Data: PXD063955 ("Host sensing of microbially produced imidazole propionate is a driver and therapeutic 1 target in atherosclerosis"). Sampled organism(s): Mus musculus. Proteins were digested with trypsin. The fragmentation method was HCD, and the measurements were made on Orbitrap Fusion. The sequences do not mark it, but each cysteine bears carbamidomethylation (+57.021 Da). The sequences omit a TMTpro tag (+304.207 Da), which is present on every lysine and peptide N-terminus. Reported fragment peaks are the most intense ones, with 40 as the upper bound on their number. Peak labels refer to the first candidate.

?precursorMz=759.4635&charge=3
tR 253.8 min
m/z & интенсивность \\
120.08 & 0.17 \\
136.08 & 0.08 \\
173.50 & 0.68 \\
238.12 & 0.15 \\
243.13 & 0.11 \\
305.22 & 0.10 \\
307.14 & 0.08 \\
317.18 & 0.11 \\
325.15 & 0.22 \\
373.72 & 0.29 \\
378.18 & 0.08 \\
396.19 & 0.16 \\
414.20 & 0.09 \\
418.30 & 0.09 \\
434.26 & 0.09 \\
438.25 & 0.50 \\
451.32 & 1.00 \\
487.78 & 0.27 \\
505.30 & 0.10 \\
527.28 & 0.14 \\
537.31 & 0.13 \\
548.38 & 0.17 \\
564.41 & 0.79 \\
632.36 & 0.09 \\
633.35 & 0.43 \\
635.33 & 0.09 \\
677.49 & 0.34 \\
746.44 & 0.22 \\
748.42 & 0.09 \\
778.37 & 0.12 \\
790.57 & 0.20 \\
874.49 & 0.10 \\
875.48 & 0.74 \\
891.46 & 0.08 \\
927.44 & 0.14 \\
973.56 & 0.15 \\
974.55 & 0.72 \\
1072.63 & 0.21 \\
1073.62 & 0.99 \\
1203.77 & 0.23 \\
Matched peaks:
y1	451.32
y2	564.41
y3	677.49
y4	790.57
y9	1203.77
b1	434.26
b2	505.30
b3	633.35
b4	746.44
b5	875.48
b6	974.55
b7	1073.62
int IE	243.13
int PSASA	414.20
int PSASAL	527.28
cleaved tag	305.22
Leading candidate: Q(+0.98)AQIEVVPSASALIIK
Probability: 98%
Runners-up: none
Modified residues: deamidation on Q1 | Elemental formula: C91[13C]14H180N20[15N]4O30 | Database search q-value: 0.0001 | Organism: Mus musculus